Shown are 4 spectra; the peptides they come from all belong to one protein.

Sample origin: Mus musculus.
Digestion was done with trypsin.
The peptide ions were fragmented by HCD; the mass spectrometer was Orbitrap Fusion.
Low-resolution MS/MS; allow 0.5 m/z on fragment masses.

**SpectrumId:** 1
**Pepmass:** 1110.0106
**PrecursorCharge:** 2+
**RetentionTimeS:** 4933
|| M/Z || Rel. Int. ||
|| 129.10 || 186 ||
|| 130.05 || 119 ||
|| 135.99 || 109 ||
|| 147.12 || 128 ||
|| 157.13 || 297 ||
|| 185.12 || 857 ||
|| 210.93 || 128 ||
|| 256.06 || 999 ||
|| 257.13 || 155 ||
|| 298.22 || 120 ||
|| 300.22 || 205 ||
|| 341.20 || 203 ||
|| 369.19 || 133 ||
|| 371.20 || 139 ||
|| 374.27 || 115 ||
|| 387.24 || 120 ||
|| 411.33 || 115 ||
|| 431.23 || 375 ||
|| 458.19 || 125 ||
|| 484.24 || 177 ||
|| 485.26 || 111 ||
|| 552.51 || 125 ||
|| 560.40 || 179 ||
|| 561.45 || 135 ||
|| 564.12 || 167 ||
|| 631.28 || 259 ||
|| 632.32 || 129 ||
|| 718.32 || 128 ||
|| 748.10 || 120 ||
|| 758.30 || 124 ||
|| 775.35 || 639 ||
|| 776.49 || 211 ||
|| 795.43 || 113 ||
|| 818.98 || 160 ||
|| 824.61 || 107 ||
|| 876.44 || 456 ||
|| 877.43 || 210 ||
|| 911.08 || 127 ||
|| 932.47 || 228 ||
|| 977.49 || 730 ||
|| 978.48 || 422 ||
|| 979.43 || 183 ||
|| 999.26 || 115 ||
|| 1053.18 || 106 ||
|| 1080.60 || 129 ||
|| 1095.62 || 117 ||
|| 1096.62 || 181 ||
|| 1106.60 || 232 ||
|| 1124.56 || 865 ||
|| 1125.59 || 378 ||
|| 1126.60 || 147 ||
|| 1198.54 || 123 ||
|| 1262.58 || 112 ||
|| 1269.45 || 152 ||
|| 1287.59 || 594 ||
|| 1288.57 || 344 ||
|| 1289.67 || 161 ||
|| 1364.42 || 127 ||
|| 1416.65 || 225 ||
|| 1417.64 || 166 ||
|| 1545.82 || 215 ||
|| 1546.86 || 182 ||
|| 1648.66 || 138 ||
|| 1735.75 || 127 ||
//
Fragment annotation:
147.12	y1 +K
374.27	y3 +NI
431.23	y4 +G
560.40	y5 +E
631.28	y6 +A
718.32	y7 +S
775.35	y8 +G
876.44	y9 +T
977.49	y10 +T
1124.56	y11 +F
1287.59	y12 +Y
1416.65	y13 +E
1545.82	y14 +E
1648.66	y15 +C
1735.75	y16 +S
185.12	b2 +AL
256.06	b3 +A
369.19	b4 +L
484.24	b5 +D
932.47	b9
129.10	y1-H2O
758.30	y8-NH3
1106.60	y11-H2O
157.13	a2
341.20	a4
135.99	Imm-Y
632.32	y6 M+1
776.49	y8 M+1
877.43	y9 M+1
978.48	y10 M+1
1125.59	y11 M+1
1288.57	y12 M+1
1417.64	y13 M+1
1546.86	y14 M+1
Putative peptide: ALALDSCEEYFTTGSAEGNIK [99%]

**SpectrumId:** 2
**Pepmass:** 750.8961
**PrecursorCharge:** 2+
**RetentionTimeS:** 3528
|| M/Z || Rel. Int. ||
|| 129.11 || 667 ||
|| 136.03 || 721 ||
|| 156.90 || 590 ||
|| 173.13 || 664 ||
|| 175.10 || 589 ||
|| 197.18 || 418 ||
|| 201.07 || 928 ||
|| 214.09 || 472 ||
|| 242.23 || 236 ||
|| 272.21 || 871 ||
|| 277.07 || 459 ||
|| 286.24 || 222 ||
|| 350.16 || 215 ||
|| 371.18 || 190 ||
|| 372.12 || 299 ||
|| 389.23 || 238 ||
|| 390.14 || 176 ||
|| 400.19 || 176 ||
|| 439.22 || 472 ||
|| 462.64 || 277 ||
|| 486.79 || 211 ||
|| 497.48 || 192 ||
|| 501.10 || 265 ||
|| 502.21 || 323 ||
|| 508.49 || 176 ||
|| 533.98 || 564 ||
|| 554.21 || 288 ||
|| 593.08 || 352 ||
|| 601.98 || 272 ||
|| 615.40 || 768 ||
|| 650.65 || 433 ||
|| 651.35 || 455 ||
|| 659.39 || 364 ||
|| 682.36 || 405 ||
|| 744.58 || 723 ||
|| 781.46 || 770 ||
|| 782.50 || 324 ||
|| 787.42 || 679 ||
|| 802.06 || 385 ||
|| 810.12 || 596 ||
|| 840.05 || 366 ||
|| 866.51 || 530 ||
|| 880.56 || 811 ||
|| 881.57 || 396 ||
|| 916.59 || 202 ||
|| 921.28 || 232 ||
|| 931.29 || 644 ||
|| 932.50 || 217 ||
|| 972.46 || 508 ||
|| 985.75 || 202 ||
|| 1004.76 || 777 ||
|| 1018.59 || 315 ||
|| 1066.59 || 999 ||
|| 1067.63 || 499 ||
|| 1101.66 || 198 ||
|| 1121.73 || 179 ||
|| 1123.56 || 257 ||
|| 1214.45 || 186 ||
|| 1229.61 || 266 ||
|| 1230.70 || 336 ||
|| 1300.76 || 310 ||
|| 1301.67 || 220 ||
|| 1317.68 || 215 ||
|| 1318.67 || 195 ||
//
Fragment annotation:
175.10	y1 +R
439.22	y3 +YT
554.21	y4 +D
682.36	y5 +K
781.46	y6 +V
880.56	y7 +V
1066.59	y8 +W
533.98	y8²⁺
1229.61	y9 +Y
615.40	y9²⁺
1300.76	y10 +A
201.07	b2 +SL
272.21	b3 +A
173.13	a2
136.03	Imm-Y
782.50	y6 M+1
881.57	y7 M+1
1067.63	y8 M+1
1301.67	y10 M+1
Putative peptide: SLAYWVVKDYTR [99%]

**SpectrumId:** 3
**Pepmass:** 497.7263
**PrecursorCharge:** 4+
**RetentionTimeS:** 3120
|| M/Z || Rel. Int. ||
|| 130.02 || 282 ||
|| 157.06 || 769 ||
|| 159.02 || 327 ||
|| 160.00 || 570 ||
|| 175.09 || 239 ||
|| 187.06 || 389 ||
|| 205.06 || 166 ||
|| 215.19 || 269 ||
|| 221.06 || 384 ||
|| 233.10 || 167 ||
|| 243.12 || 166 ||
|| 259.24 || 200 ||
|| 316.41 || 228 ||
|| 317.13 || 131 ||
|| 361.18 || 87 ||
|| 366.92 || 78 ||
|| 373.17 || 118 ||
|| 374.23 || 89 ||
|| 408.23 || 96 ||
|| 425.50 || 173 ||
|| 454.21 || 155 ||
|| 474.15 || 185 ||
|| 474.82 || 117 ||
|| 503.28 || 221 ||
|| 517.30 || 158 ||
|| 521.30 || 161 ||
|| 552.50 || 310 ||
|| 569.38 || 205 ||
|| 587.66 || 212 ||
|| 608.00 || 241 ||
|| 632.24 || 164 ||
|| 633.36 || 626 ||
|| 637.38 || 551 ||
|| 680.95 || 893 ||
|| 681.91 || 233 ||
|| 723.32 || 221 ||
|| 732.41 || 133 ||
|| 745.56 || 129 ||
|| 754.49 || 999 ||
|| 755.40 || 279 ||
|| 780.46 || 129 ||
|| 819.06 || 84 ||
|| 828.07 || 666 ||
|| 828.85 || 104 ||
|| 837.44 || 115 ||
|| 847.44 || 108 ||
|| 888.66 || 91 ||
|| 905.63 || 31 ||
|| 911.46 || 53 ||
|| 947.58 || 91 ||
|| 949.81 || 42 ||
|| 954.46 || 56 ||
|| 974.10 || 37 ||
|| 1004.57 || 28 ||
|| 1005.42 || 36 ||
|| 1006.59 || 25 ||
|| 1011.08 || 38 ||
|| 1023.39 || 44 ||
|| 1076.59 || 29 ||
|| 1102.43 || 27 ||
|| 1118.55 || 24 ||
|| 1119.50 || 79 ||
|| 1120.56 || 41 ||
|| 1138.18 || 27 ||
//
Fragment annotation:
175.09	y1 +R
361.18	y2 +W
517.30	y3 +R
259.24	y3²⁺
632.24	y4 +D
637.38	y9²⁺
425.50	y9³⁺
680.95	y10²⁺ +S
754.49	y11²⁺ +F
828.07	y12²⁺ +F
552.50	y12³⁺
233.10	b2 +MT
157.06	y1-H2O
1004.57	y7-H2O
1005.42	y7-NH3
1118.55	y8-H2O
1119.50	y8-NH3
745.56	y11-H2O²⁺
819.06	y12-H2O²⁺
215.19	b2-H2O
474.82	b8-H2O²⁺
205.06	a2
159.02	Imm-W
1006.59	y7-NH3 M+1
1120.56	y8-NH3 M+1
Putative peptide: MTTFFSHNFNEDRWR [99%]

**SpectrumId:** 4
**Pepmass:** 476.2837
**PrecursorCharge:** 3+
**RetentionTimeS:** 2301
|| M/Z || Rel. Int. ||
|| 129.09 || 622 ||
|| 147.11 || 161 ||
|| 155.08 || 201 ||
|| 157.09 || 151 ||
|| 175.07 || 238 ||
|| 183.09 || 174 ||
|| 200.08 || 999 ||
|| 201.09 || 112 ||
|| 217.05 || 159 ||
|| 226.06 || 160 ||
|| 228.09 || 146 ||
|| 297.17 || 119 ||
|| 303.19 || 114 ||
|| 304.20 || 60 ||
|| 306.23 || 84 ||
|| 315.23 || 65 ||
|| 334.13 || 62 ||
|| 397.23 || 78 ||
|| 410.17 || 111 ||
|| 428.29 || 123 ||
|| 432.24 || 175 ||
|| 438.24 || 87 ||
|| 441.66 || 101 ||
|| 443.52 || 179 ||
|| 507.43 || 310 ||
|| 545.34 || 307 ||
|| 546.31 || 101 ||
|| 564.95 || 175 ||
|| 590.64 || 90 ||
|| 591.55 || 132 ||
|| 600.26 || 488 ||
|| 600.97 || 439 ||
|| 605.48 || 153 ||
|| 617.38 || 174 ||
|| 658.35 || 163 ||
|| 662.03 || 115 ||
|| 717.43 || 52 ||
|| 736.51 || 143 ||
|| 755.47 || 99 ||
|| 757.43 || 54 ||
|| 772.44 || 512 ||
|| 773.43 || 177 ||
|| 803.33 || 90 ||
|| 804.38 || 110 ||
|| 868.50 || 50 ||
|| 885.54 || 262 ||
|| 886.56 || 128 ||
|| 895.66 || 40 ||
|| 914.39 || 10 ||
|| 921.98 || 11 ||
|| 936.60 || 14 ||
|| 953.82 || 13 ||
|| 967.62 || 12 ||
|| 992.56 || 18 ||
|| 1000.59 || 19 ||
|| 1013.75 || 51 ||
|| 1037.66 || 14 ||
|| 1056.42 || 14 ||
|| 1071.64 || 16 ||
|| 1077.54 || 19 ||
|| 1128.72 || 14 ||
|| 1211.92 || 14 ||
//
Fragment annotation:
147.11	y1 +K
303.19	y2 +R
432.24	y3 +E
545.34	y4 +I
658.35	y5 +L
772.44	y6 +N
885.54	y7 +I
443.52	y7²⁺
1013.75	y8 +K
507.43	y8²⁺
1128.72	y9 +D
564.95	y9²⁺
600.26	y10²⁺ +A
438.24	y11³⁺ +I
228.09	b2 +NI
441.66	b8²⁺
129.09	y1-H2O
755.47	y6-NH3
868.50	y7-NH3
591.55	y10-H2O²⁺
397.23	b4-NH3
200.08	a2
546.31	y4 M+1
773.43	y6 M+1
886.56	y7 M+1
Putative peptide: NIADKINLIERK [99%]

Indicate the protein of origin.
DmX-like protein 2 (Dmxl2, Q8BPN8).